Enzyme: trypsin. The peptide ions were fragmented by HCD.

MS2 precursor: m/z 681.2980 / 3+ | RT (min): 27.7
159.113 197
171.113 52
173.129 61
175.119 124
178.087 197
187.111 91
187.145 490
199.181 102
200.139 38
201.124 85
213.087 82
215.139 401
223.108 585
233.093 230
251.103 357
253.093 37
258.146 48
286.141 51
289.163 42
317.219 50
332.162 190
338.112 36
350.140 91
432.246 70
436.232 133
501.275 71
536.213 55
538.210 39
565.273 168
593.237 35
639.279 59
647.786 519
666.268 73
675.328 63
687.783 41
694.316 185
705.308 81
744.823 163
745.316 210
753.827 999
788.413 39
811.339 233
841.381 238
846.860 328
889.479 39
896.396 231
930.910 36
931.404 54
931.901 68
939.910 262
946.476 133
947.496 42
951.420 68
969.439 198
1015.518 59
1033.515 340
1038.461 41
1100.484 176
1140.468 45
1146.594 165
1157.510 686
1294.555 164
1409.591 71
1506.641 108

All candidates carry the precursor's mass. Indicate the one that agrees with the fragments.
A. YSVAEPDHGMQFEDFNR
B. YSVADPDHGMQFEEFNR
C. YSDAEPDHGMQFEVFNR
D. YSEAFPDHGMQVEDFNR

B, which is YSVADPDHGMQFEEFNR.

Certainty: 99%
Peak assignments: 171.113 is VA internal | 175.119 is y1 | 213.087 is DP internal | 223.108 is a2 | 233.093 is b2-18 | 251.103 is b2 | 253.093 is DH internal | 258.146 is SVA internal | 286.141 is VAD internal | 289.163 is y2 | 332.162 is b3-18 | 436.232 is y3 | 538.210 is PDHGM internal | 565.273 is y4 | 639.279 is y10-17(2+) | 647.786 is y10(2+) | 666.268 is b12-17(2+) | 694.316 is y5 | 744.823 is y12-18(2+) | 745.316 is y12-17(2+) | 753.827 is y12(2+) | 811.339 is y13(2+) | 841.381 is y6 | 846.860 is y14(2+) | 896.396 is y15(2+) | 930.910 is y16-18(2+) | 931.404 is y16-17(2+) | 931.901 is y16-17(2+) M+1 | 939.910 is y16(2+) | 969.439 is y7 | 1100.484 is y8 | 1157.510 is y9 | 1294.555 is y10 | 1409.591 is y11 | 1506.641 is y12